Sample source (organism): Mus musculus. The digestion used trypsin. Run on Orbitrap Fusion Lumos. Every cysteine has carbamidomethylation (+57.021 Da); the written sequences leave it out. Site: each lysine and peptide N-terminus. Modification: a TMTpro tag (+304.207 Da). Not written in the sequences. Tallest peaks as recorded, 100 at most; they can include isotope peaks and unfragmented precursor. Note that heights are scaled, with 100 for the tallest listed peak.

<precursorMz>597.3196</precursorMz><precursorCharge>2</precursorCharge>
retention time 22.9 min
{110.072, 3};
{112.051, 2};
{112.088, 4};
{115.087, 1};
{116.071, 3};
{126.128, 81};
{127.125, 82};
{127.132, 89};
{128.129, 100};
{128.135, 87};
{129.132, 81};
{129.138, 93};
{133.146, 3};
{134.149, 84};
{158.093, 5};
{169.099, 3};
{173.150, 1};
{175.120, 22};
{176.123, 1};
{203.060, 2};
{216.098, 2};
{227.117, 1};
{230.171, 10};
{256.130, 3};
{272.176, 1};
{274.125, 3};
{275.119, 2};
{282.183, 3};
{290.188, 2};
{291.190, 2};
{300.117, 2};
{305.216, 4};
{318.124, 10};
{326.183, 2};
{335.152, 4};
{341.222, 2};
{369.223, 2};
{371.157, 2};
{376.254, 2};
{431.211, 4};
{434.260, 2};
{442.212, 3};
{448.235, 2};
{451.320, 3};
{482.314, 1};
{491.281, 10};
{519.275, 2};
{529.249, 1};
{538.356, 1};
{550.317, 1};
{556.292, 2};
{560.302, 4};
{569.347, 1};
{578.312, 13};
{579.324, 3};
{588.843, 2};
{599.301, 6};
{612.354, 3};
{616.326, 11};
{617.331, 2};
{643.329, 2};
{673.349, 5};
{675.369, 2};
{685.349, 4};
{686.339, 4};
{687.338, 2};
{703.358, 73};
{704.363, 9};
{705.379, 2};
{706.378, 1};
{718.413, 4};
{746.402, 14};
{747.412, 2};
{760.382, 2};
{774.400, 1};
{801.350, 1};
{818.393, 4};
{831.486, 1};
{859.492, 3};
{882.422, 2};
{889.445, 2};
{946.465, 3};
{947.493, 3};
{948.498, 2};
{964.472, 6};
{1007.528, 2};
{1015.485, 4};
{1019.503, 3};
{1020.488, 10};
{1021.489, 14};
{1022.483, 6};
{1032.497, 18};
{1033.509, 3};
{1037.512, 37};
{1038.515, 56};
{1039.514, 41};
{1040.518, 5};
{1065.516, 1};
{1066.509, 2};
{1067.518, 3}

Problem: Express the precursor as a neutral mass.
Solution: Neutral mass = 2 × (m/z − 1.00728) = 1192.625 Da.

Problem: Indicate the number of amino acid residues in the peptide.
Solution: 8 amino acid residues.

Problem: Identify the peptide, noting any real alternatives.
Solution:
1. ADSPALCR, 99%

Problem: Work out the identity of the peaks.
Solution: 112.088 imm(R-17) | 126.128 reporter | 127.125 reporter | 127.132 reporter | 128.129 reporter | 128.135 reporter | 129.132 reporter | 129.138 reporter | 133.146 reporter | 134.149 reporter | 158.093 y1-17 | 169.099 internal PA | 175.120 y1 | 176.123 y1 iso1 | 256.130 internal SPA | 274.125 internal LC | 282.183 internal PAL | 305.216 cleaved tag | 318.124 y2-17 | 335.152 y2 | 371.157 internal DSPA | 376.254 b1 | 431.211 y3-17 | 442.212 internal PALC | 448.235 y3 | 491.281 b2 | 519.275 y4 | 550.317 a3 | 560.302 b3-18 | 578.312 b3 | 599.301 y5-17 | 616.326 y5 | 617.331 y5 iso1 | 675.369 b4 | 685.349 y6-18 | 686.339 y6-17 | 687.338 y6-17 iso1 | 703.358 y6 | 704.363 y6 iso1 | 718.413 a5 | 746.402 b5 | 747.412 b5 iso1 | 801.350 y7-17 | 818.393 y7 | 859.492 b6

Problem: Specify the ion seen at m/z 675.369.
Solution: m/z 675.369 represents b4, namely the first 4 residues (ADSP), charge 1+.

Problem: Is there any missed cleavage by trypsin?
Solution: The peptide contains none.